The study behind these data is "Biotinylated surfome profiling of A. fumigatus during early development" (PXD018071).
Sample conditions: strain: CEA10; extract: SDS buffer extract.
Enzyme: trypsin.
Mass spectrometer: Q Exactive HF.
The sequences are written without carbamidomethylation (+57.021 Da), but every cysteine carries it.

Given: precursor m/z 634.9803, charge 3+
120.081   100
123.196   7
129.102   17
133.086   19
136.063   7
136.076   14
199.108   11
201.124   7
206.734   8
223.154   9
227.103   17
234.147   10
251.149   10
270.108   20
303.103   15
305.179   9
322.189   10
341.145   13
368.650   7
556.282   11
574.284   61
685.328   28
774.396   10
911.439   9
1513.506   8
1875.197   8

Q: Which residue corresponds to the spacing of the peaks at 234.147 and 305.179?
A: Delta = 71.032; match: alanine (A) (residue mass 71.037).

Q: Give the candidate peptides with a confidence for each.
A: HIASFEPEFASLPGDASK 0.99

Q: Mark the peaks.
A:
- 234.147: y2 +SK
- 305.179: y3 +A
- 574.284: y6 +PGD
- 774.396: y8 +SL
- 251.149: b2 +HI
- 322.189: b3 +A
- 556.282: b5 +SF
- 685.328: b6 +E
- 911.439: b8 +PE
- 129.102: y1-H2O
- 223.154: a2
- 199.108: int. EP-CO
- 201.124: int. SL
- 227.103: int. EP
- 270.108: int. PGD
- 341.145: int. PGDA
- 120.081: immonium F

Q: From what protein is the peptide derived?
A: Elongation factor 1-beta (KXV57_005059, A0A229WFX8), residues 59 to 76.

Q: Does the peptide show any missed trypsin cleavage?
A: None.